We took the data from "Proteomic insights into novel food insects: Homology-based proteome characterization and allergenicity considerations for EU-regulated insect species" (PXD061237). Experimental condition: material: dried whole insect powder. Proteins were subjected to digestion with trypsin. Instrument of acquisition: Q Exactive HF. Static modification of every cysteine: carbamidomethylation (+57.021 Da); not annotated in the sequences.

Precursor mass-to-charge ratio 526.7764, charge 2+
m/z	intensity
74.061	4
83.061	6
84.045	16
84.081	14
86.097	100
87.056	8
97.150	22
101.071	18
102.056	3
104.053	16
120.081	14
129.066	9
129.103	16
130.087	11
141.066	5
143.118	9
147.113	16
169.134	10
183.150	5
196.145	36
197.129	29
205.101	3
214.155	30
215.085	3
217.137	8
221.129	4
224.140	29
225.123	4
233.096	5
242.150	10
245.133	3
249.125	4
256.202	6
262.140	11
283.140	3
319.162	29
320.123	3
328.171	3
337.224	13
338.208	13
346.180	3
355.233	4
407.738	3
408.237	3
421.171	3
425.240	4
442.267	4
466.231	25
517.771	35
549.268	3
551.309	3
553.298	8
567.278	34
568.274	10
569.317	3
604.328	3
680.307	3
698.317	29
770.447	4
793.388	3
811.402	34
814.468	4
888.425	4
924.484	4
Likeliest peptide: QLLMTFGDK (99%)
Modifications: none | Formula: C47H77N11O14S | Monoisotopic mass: 1051.5372 Da | Bonds covered: 8 of 8 | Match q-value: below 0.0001 | Protein: Myosin regulatory light chain (A0A9E7YWL6) | Residues the ladder does not order: none
Matched peaks:
74.061	4	immonium T
83.061	6	n/a
84.045	16	immonium Q-NH3
84.081	14	immonium K-NH3
86.097	100	immonium L/I
87.056	8	n/a
97.150	22	n/a
101.071	18	a1
102.056	3	n/a
104.053	16	immonium M
120.081	14	immonium F
129.066	9	n/a
129.103	16	y1-H2O
130.087	11	y1-NH3
141.066	5	n/a
143.118	9	n/a
147.113	16	y1
169.134	10	n/a
183.150	5	n/a
196.145	36	n/a
197.129	29	n/a
205.101	3	int MT-CO
214.155	30	a2
215.085	3	int MT-H2O
217.137	8	int LM-CO
221.129	4	int TF-CO
224.140	29	b2-H2O
225.123	4	b2-NH3
233.096	5	int MT
242.150	10	b2
245.133	3	int LM
249.125	4	int TF
256.202	6	n/a
262.140	11	y2
283.140	3	n/a
319.162	29	y3
320.123	3	int FGD
328.171	3	int LMT-H2O
337.224	13	b3-H2O
338.208	13	b3-NH3
346.180	3	int LMT
355.233	4	b3
407.738	3	n/a
408.237	3	n/a
421.171	3	int TFGD
425.240	4	n/a
442.267	4	n/a
466.231	25	y4
517.771	35	precursor-H2O²⁺
549.268	3	y5-H2O
551.309	3	n/a
553.298	8	n/a
567.278	34	y5
568.274	10	n/a
569.317	3	b5-H2O
604.328	3	n/a
680.307	3	y6-H2O
698.317	29	y6
770.447	4	n/a
793.388	3	y7-H2O
811.402	34	y7
814.468	4	n/a
888.425	4	b8-H2O
924.484	4	y8